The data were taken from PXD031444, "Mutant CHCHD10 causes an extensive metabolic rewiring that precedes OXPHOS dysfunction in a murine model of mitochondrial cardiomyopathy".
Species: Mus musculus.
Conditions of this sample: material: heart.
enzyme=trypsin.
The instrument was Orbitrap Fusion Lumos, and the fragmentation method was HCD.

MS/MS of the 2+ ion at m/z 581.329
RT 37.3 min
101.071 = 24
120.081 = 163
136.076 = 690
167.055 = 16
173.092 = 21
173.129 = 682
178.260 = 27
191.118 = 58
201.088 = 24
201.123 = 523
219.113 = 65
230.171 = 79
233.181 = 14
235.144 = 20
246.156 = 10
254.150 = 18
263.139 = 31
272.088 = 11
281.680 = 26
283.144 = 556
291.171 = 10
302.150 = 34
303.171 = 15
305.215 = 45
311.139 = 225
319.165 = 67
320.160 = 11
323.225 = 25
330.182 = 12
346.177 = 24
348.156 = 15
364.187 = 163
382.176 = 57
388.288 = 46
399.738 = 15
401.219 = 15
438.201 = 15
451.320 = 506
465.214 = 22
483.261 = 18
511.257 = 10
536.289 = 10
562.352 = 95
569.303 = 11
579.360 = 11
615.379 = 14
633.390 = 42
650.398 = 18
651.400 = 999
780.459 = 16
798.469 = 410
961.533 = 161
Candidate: TVYFAEK[+304.2071], fairly confident, 85%
Monoisotopic mass: 1160.6402 Da; Explained intensity: 91%; Bonds covered: 4 of 6; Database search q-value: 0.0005; Protein: Cysteine-rich protein 2 (Crip2, Q9DCT8); Taxon: Mus musculus; Observed mass: 1160.643 Da
Assignments:
mz,ion
120.08,immonium F
136.08,immonium Y
173.09,internal AE-CO
173.13,a2
191.12,internal FA-CO
201.09,internal AE
201.12,b2
219.11,internal FA
235.14,internal VY-CO
263.14,internal VY
283.14,internal YF-CO
305.22,cleaved tag
311.14,internal YF
346.18,b3-H2O
348.16,internal FAE
364.19,b3
382.18,internal YFA
399.74,y4++
451.32,y1
483.26,a4
511.26,b4
562.35,y2-H2O
633.39,y3-H2O
651.40,y3
780.46,y4-H2O
798.47,y4
961.53,y5